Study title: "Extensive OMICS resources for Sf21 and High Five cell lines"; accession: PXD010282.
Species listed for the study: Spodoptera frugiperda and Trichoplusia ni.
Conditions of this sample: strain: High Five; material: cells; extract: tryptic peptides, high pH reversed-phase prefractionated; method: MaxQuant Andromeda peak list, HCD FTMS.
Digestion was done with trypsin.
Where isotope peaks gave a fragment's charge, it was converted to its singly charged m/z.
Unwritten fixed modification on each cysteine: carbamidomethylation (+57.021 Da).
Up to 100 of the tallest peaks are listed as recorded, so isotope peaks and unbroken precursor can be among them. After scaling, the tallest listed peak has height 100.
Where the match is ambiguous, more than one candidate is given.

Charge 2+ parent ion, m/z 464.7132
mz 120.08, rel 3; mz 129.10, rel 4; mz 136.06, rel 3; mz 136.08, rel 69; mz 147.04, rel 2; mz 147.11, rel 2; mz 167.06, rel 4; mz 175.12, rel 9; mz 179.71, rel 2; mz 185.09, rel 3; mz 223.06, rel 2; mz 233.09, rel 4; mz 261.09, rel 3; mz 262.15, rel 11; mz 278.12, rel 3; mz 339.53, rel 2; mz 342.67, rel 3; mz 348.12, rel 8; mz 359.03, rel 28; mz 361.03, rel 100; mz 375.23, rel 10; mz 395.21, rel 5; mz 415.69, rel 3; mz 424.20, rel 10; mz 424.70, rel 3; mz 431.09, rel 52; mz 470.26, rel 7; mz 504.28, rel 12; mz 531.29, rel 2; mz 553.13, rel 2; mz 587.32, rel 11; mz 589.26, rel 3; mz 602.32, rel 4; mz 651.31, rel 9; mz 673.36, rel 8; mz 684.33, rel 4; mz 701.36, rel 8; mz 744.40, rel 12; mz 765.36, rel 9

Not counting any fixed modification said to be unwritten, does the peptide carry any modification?
Yes. Modification list: oxidation on M3.

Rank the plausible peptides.
YNM[Oxidation]ELSR
Estimated confidence: very strong, 99%

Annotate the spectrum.
175.12 y1; 262.15 y2; 375.23 y3; 504.28 y4; 651.31 y5; 765.36 y6; 278.12 b2; 587.32 y5-CH4SO; 701.36 y6-CH4SO; 261.09 b2-NH3; 136.08 Imm-Y

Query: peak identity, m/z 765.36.
What appears at m/z 765.36 is y6, namely the last 6 residues (NMELSR), charge 1+.

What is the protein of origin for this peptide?
Integrin beta (SFRICE_000565, A0A2H1WGL4, Spodoptera frugiperda), residues 94 to 100 (shared; other genes: 2).

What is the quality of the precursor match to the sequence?
Computed m/z 464.7133, giving -0.2 ppm error.

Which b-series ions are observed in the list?
b2.